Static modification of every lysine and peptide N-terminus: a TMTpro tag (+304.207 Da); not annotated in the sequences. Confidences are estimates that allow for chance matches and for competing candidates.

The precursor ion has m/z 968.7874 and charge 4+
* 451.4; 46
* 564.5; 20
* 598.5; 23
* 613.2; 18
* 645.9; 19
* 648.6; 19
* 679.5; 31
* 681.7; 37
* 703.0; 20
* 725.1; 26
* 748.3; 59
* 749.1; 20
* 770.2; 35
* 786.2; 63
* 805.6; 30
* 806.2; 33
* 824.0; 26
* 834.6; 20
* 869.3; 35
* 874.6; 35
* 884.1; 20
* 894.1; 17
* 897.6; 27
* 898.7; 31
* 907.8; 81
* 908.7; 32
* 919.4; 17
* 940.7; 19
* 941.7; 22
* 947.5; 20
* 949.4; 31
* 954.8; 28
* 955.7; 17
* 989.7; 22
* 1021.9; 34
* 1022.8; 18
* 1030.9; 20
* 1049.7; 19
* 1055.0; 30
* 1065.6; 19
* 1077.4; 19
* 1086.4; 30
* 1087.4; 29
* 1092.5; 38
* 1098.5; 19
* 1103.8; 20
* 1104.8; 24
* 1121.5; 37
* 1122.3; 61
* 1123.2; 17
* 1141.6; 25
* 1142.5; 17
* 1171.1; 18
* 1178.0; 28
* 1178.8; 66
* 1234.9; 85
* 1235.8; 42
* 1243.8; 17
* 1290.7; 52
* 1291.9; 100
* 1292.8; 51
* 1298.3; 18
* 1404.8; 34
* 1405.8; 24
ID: LNLIHSEISNLAGFEVEAIINPTNADIDLK
Certainty: 0.99
Alternatives: none
Modifications: only the fixed ones
Mass error: -0.6 ppm
Bond coverage: 12 of 29
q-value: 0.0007
Source protein: Isoform 2 of Core histone macro-H2A.1 (MACROH2A1, O75367-1)
Location: 197-226
Protein's organism: Homo sapiens
Stretches of unproven order: L1-I8, S9-L11, F14-V16, P22-I27
Assigned peaks: 451.4 y1 | 564.5 y2 | 679.5 y3 | 1290.7 y9 | 1404.8 y10 | 703.0 y10++ | 1103.8 y17++ | 613.2 b8++ | 770.2 b11++ | 805.6 b12++ | 1021.9 b16++ | 1086.4 b17++ | 1121.5 b18++ | 1234.9 b20++ | 1291.9 b21++ | 1405.8 y10 13C

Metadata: Sample origin: Homo sapiens. HEK293T cells were subjected to Torin1 treatment or withdrawal of single amino acids, and newly synthesized proteins were labelled with azidohomoalanine, enriched on streptavidin and quantified by TMTpro 16plex. Experimental condition: strain: HEK293T; material: cultured cells; extract: AHA-labelled newly synthesized proteins, streptavidin enrichment. Protease used: trypsin. MS/MS on Orbitrap Fusion Lumos, fragmentation by CID. Expect fragment mass errors of up to 0.5 m/z.